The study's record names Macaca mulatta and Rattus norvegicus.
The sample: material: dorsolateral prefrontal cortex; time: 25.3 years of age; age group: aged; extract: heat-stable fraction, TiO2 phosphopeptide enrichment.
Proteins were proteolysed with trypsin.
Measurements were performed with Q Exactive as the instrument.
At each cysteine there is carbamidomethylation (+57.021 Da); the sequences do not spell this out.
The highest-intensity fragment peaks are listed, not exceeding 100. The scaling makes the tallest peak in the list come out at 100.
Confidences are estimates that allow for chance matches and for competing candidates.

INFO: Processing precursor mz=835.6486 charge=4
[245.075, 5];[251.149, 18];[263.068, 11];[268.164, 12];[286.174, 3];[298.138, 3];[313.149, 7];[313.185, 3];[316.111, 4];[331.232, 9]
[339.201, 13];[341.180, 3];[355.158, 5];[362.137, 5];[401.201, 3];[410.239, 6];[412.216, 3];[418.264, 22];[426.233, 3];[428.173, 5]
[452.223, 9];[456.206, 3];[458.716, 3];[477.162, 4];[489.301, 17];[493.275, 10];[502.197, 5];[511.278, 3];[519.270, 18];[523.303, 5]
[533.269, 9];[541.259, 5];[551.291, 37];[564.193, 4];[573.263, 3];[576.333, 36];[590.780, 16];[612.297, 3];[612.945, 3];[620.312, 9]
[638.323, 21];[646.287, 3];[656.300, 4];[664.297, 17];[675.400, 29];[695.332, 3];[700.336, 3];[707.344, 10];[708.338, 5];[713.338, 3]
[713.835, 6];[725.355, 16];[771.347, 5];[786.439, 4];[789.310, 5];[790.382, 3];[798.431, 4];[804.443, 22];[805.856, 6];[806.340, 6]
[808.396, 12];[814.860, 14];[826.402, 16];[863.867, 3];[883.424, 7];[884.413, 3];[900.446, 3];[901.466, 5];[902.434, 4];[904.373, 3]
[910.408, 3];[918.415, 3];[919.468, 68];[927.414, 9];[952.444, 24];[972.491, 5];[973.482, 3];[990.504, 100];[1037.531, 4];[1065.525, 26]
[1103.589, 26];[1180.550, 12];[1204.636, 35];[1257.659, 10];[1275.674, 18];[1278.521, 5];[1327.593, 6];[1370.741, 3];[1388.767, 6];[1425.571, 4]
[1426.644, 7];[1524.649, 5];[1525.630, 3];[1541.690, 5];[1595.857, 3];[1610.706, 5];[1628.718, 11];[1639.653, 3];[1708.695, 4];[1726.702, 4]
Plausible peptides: {"HLSNVSSTGS[Phospho]IDM[Oxidation]VDSPQLATLADEVSASLAK": "99%"}
Mods: phosphorylation on S10 and oxidation on M13
Formula: C136H228N37O56PS
Calculated monoisotopic mass: 3338.5589 Da
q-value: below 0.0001
Stretches of unproven order: H1-L2, S3-N4, S10-D12, V14-D15, P17-Q18, L30-K32
Explained peaks: 331.232 [y3], 418.264 [y4], 489.301 [y5], 576.333 [y6], 675.400 [y7], 804.443 [y8], 919.468 [y9], 990.504 [y10], 1103.589 [y11], 1204.636 [y12], 1275.674 [y13], 1388.767 [y14], 251.149 [b2], 452.223 [b4], 551.291 [b5], 638.323 [b6], 725.355 [b7], 826.402 [b8], 883.424 [b9], 1278.521 [b12], 1425.571 [b13], 1639.653 [b15], 1726.702 [b16], 786.439 [y8-H2O], 901.466 [y9-H2O], 972.491 [y10-H2O], 973.482 [y10-NH3], 1257.659 [y13-H2O], 1370.741 [y14-H2O], 1595.857 [y16-H2O], 798.431 [y16-H2O++], 620.312 [b6-H2O], 707.344 [b7-H2O], 808.396 [b8-H2O], 952.444 [b10-H3PO4], 1065.525 [b11-H3PO4], 533.269 [b11-H3PO4++], 1180.550 [b12-H3PO4], 590.780 [b12-H3PO4++], 1327.593 [b13-H3PO4], 664.297 [b13-H3PO4++], 1426.644 [b14-H3PO4], 713.835 [b14-H3PO4++], 1541.690 [b15-H3PO4], 771.347 [b15-H3PO4++], 1628.718 [b16-H3PO4], 1708.695 [b16-H2O], 814.860 [b16-H3PO4++], 927.414 [b18-H3PO4++], 245.075 [int(DE)], 263.068 [int(DM[Oxidation])], 268.164 [int(LAT-H2O)], 286.174 [int(LAT)], 313.149 [int(SPQ)], 313.185 [int(QLA)], 316.111 [int(ADE)], 339.201 [int(PQL)], 362.137 [int(DM[Oxidation]V)], 401.201 [int(TLAD)], 410.239 [int(PQLA)], 426.233 [int(SPQL)], 428.173 [int(DSPQ)], 477.162 [int(DM[Oxidation]VD)]